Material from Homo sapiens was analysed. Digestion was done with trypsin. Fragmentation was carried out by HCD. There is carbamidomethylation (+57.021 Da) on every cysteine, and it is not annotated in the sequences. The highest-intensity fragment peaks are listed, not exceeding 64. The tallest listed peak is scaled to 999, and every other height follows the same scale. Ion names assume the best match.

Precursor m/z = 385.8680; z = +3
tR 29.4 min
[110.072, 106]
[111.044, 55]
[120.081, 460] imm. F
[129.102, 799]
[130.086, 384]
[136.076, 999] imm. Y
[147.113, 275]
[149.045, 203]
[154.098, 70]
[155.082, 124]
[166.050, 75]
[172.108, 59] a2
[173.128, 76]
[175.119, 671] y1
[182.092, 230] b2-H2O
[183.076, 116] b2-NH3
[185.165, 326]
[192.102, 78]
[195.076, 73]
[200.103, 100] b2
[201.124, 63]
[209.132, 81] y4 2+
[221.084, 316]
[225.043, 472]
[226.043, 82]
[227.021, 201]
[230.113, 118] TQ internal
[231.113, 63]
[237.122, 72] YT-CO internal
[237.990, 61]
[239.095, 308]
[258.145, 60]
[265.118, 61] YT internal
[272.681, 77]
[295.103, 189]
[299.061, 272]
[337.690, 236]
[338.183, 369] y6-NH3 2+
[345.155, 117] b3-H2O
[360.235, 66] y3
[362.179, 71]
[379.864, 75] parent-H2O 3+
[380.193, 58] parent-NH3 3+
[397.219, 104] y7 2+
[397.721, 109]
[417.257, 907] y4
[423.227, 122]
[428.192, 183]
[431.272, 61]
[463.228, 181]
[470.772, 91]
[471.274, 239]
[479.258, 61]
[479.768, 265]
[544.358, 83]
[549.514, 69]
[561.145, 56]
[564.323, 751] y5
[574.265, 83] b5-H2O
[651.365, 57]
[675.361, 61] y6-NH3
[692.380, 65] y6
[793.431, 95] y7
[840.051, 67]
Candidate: QAYTQFGGKR (firm)
Modifications: none
Formula: C51H78N16O15
Calculated monoisotopic mass: 1154.5833 Da
Mass error: -0.9 ppm
Share of listed intensity explained: 46%
Cleavages seen: 7 of 9
Protein match: Proteasome subunit alpha type-4 (PSMA4, P25789)
Location: 119-128
Protein's organism: Homo sapiens
Measured neutral mass: 1154.582 Da